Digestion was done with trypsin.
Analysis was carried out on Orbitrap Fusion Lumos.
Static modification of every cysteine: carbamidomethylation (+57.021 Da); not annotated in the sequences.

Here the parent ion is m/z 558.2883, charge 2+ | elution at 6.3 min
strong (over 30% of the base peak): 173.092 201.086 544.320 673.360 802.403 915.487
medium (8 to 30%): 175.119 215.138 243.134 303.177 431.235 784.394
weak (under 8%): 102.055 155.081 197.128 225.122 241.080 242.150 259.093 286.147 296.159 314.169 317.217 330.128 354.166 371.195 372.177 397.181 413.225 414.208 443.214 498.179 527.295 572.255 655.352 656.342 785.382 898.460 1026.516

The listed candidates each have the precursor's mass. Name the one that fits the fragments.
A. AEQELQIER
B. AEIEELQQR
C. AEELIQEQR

The answer is AEIEELQQR, option B.

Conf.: firm, 99%
What each peak is:
- E immonium, 102.055
- a2, 173.092
- y1, 175.119
- b2, 201.086
- internal-EI-CO, 215.138
- internal-EI-H2O, 225.122
- internal-EE-H2O, 241.080
- internal-LQ, 242.150
- internal-EI, 243.134
- internal-EE, 259.093
- y2-NH3, 286.147
- b3-H2O, 296.159
- y2, 303.177
- b3, 314.169
- internal-EIE-H2O, 354.166
- internal-EIE, 372.177
- y3-H2O, 413.225
- y3-NH3, 414.208
- y3, 431.235
- b4, 443.214
- y4-NH3, 527.295
- y4, 544.320
- b5, 572.255
- y5-H2O, 655.352
- y5, 673.360
- y6-H2O, 784.394
- y6-NH3, 785.382
- y6, 802.403
- y7-NH3, 898.460
- y7, 915.487
- y8-H2O, 1026.516